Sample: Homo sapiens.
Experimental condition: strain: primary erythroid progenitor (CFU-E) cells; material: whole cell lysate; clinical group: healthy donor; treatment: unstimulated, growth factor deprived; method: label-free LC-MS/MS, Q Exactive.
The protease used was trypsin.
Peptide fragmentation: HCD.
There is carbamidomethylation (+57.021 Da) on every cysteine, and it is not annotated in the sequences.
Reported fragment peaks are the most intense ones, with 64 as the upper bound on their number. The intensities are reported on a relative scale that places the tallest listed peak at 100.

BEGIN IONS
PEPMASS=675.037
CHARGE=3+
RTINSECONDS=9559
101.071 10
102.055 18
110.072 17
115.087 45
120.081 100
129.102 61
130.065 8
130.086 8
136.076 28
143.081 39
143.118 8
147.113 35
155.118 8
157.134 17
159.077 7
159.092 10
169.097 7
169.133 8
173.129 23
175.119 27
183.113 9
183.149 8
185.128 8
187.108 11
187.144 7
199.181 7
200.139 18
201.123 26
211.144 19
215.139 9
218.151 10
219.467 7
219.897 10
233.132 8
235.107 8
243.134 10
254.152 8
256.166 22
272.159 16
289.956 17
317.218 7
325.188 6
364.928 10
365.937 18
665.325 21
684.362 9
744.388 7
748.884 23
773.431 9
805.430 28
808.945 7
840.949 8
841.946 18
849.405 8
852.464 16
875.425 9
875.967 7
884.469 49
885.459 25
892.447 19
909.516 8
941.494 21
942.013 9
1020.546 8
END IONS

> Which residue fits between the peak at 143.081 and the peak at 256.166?
They sit 113.085 apart, and that matches leucine or isoleucine (L/I) (residue mass 113.084).

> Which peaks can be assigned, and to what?
147.113 [y1 +K], 218.151 [y2 +A], 317.218 [y3 +V], 665.325 [y6 +SNM[Oxidation]], 892.447 [y8 +QV], 1020.546 [y9 +K], 684.362 [y12^2+ +SFL], 748.884 [y13^2+ +E], 805.430 [y14^2+ +L], 840.949 [y15^2+ +A], 884.469 [y16^2+ +S], 143.081 [b2 +AA], 256.166 [b3 +L], 129.102 [y1-H2O], 130.086 [y1-NH3], 200.139 [y2-H2O], 201.123 [y2-NH3], 875.425 [y8-NH3], 773.431 [y14-CH4SO^2+], 808.945 [y15-CH4SO^2+], 852.464 [y16-CH4SO^2+], 875.967 [y16-NH3^2+], 325.188 [b4-H2O], 115.087 [a2], 157.134 [int(AL-CO)], 159.077 [int(SA)], 169.097 [int(VS-H2O)], 185.128 [int(AL)], 187.108 [int(VS)], 215.139 [int(LE-CO)], 235.107 [int(SF)], 243.134 [int(LE)], 272.159 [int(ALS)], 101.071 [Imm-Q], 102.055 [Imm-E], 120.081 [Imm-F]

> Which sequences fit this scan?
AALSALESFLKQVSNM[Oxidation]VAK
Posterior probability: 0.99
Alternative assignments: none

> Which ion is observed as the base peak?
That peak, m/z 120.081, is Imm-F: the immonium ion of phenylalanine.

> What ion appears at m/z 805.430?
At m/z 805.430: y14^2+, corresponding to the last 14 residues (LESFLKQVSNMVAK), charge 2+.

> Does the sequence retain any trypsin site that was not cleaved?
1, on the C-terminal side of K11.

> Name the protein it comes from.
DNA-dependent protein kinase catalytic subunit (PRKDC, P78527), residues 311 to 329.